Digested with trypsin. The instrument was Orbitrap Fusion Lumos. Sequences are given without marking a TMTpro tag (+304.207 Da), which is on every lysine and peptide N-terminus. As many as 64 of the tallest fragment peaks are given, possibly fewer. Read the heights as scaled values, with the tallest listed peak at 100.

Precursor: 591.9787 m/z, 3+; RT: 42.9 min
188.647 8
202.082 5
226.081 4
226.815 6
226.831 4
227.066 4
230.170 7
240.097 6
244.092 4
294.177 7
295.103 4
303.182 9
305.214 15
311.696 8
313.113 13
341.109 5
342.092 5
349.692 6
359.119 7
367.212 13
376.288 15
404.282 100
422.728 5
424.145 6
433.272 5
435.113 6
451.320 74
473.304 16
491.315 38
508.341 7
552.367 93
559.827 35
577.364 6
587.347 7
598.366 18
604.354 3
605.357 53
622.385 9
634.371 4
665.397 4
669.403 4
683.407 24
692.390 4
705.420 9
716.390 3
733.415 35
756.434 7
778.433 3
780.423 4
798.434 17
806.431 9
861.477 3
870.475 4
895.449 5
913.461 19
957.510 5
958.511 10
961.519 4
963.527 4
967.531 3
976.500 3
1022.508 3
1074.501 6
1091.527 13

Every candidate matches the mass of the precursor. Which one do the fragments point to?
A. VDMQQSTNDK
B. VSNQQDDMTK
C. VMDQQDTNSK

Choice B (VSNQQDDMTK).

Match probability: 99%
Annotation: 202.082 -> internal SN | 244.092 -> internal QD | 305.214 -> tag ion | 359.119 -> internal QDD | 376.288 -> a1 | 404.282 -> b1 | 451.320 -> y1 | 473.304 -> b2-H2O | 491.315 -> b2 | 552.367 -> y2 | 577.364 -> a3 | 587.347 -> b3-H2O | 605.357 -> b3 | 665.397 -> y3-H2O | 683.407 -> y3 | 705.420 -> a4 | 716.390 -> b4-NH3 | 733.415 -> b4 | 780.423 -> y4-H2O | 798.434 -> y4 | 861.477 -> b5 | 895.449 -> y5-H2O | 913.461 -> y5 | 976.500 -> b6 | 1074.501 -> b7-NH3 | 1091.527 -> b7